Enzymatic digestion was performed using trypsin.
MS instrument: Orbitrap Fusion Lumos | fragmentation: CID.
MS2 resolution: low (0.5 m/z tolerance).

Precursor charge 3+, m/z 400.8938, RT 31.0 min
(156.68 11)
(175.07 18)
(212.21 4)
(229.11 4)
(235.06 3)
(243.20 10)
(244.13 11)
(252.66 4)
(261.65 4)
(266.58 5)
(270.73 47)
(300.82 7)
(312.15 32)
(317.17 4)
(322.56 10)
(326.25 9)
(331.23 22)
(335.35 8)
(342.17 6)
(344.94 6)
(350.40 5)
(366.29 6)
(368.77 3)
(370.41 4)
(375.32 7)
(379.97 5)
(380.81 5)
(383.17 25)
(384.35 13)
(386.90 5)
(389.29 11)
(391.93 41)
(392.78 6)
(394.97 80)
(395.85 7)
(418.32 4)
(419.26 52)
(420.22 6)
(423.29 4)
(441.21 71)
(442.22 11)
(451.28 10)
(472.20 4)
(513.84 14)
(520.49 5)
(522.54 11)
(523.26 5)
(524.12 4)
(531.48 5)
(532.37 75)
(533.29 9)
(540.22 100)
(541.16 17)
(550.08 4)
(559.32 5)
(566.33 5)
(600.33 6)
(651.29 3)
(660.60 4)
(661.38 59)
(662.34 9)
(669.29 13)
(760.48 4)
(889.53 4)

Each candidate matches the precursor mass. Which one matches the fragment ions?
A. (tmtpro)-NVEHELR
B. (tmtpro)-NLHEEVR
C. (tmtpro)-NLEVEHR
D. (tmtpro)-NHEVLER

It's C: (tmtpro)-NLEVEHR.

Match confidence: confident, 99%
What each peak is: 540.22 y4+; 394.97 parent-H2O+++; 532.37 b2+; 441.21 y3+; 661.38 b3+; 419.26 b1+; 270.73 y4++; 391.93 y6++; 312.15 y2+; 383.17 y6-NH3++ or y6-H2O++; 331.23 b3++; 175.07 y1+; 541.16 y4+ M+1; 513.84 b6++; 669.29 y5+; 156.68 y2++; 442.22 y3+ M+1; 326.25 y5-H2O++; 662.34 b3+ M+1; 533.29 b2+ M+1; 335.35 y5++; 420.22 b1+ M+1; 523.26 y4-NH3+; 423.29 y3-H2O+; 889.53 b5+; 760.48 b4+; 651.29 y5-H2O+